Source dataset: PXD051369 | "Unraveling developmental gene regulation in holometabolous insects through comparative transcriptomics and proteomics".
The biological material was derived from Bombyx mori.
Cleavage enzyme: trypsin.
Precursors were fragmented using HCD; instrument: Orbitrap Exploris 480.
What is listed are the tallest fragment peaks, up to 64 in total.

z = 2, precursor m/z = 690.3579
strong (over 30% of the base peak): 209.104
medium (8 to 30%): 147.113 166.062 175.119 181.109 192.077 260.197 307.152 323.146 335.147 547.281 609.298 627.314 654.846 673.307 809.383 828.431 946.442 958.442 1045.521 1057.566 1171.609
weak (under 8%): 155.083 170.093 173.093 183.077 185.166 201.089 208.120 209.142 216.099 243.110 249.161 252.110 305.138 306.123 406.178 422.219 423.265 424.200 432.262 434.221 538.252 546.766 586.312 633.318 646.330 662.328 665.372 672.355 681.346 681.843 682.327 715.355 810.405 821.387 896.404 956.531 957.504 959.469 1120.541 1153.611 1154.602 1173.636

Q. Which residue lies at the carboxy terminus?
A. It is lysine (K).

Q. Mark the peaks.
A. 147.113 is y1, 181.109 is a2, 209.104 is b2, 216.099 is internal NT, 243.110 is internal NQ, 252.110 is internal HN, 260.197 is y2, 305.138 is b3-H2O, 306.123 is b3-NH3, 323.146 is b3, 406.178 is b4-H2O, 423.265 is y3, 424.200 is b4, 586.312 is y9++, 646.330 is y10-NH3++, 654.846 is y10++, 665.372 is y5, 681.346 is parent-H2O++, 681.843 is parent-NH3++, 715.355 is b6, 828.431 is y6, 956.531 is y7, 1057.566 is y8, 1120.541 is b9, 1153.611 is y9-H2O, 1154.602 is y9-NH3, 1171.609 is y9

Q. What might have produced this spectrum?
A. AHNTKYNQYLK
Confidence: firm

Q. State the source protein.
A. Low molecular mass lipoprotein PBMHP-12 (P09335), residues 167 to 177 (other genes whose proteins hold it: 1).